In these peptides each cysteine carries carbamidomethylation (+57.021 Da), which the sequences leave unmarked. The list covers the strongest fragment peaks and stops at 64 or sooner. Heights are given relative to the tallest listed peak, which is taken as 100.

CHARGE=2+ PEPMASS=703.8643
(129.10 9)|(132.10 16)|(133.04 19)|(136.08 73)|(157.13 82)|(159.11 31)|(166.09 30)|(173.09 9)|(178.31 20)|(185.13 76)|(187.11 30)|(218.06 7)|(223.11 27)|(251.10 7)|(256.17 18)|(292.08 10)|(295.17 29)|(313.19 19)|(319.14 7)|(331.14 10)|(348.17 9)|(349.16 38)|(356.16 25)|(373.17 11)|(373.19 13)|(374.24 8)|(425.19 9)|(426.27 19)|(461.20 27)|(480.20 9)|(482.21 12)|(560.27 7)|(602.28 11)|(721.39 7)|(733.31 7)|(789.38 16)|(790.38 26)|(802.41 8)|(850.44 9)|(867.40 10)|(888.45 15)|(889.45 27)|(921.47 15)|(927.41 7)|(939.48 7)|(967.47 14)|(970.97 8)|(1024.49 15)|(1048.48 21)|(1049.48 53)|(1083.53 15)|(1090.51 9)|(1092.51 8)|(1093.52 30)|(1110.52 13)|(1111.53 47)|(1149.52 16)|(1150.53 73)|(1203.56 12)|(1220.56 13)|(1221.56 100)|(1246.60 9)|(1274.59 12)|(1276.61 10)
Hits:
- SVADLAESIM(+15.99)KNL [0.90]
Modifications: oxidation on M10; Molecular formula: C59H103N15O22S; Monoisotopic mass: 1405.7123 Da; Precursor mass error: +1.3 ppm; Intensity explained: 9%; Organism: Homo sapiens; Precursor neutral mass: 1405.714 Da; Order not shown by the fragments: S1-V2, A3-D4, S8-M10, K11-N12
Peak assignments:
  159.11 a2
  187.11 b2
  132.10 y1
  921.47 y8
  373.17 b4
  850.44 y7
  374.24 y3
  721.39 y6

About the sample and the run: The sample is from Homo sapiens. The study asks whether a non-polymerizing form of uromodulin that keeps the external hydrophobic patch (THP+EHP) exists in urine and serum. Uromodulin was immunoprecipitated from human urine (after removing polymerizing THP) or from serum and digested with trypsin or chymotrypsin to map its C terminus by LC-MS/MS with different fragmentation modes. The digestion used chymotrypsin. The experiment used HCD for fragmentation.